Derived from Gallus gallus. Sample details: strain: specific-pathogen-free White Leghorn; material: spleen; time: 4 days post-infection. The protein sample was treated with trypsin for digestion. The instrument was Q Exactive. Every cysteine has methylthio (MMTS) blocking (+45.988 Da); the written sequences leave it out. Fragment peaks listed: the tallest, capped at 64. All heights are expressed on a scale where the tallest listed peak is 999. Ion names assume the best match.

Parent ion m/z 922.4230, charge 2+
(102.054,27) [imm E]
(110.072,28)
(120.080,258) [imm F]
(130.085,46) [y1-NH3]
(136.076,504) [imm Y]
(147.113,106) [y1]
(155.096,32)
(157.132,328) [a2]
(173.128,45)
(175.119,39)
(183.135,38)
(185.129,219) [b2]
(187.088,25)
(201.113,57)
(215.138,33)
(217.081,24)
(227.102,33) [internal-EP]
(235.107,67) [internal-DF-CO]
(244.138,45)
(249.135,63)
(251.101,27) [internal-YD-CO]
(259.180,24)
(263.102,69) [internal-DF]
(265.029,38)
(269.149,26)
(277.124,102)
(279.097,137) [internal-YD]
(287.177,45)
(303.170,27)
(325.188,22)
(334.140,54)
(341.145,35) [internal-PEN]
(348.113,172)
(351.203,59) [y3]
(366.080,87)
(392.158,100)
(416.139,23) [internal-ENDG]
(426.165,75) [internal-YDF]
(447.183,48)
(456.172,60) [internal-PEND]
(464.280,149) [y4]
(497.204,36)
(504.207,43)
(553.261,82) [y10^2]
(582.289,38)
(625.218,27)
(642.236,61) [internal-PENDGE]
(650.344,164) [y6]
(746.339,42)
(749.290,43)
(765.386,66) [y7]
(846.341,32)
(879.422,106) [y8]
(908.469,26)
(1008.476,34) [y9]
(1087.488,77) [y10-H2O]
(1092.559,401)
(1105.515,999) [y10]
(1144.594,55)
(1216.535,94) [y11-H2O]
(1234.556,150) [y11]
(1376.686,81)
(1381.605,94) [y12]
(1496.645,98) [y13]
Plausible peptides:
#1 ALYDFEPENDGELGFK, probability 99%
PTMs: none
Elemental formula: C84H118N18O29
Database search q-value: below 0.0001
Residues whose order the peaks leave open: A1-L2, G11-E12, G14-F15